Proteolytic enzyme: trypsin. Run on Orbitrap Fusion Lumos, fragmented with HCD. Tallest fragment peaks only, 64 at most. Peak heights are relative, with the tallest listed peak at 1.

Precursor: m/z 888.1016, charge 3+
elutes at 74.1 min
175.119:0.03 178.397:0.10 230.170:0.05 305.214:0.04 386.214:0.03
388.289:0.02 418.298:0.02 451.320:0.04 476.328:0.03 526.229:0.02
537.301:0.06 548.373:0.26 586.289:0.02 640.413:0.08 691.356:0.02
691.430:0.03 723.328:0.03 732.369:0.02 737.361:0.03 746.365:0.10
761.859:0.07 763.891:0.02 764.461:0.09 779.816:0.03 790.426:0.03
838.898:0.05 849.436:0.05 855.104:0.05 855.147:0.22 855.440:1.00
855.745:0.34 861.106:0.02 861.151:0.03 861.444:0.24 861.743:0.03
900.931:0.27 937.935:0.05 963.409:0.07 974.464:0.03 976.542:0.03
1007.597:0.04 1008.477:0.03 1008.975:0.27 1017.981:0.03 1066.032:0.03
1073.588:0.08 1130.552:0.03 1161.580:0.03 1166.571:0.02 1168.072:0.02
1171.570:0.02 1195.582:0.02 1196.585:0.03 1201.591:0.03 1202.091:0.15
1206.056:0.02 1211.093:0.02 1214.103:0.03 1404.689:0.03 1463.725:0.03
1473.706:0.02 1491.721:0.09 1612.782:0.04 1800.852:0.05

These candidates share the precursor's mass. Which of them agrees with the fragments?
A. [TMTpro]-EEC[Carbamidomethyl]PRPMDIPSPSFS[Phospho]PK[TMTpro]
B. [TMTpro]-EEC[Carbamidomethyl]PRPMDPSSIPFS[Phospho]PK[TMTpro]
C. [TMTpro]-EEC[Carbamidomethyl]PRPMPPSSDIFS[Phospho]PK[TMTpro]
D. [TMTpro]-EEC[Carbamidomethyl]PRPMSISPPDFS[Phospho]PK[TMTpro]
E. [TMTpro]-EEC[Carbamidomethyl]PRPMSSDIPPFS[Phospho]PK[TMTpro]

Answer: D, [TMTpro]-EEC[Carbamidomethyl]PRPMSISPPDFS[Phospho]PK[TMTpro]. For the b and y ions, the match counts are 6 for A, 6 for B, 6 for C, 11 for D and 6 for E.

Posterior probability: 99%
Assigned peaks: 855.440 -> precursor-H3PO4^3 | 1008.975 -> b15-H3PO4^2 | 900.931 -> b13^2 | 548.373 -> y2 | 746.365 -> b10^2 | 1491.721 -> b10 | 764.461 -> y4-H3PO4 | 1073.588 -> y7-H3PO4 | 537.301 -> y7-H3PO4^2 | 1800.852 -> b13 | 305.214 -> whole tag | 451.320 -> y1 | 976.542 -> y6-H3PO4 | 1404.689 -> b9 | 974.464 -> b14^2 | 1463.725 -> a10 | 737.361 -> b10-H2O^2 | 1066.032 -> y16-H3PO4^2 | 723.328 -> b3 | 1171.570 -> y7 | 586.289 -> y7^2 | 1473.706 -> b10-H2O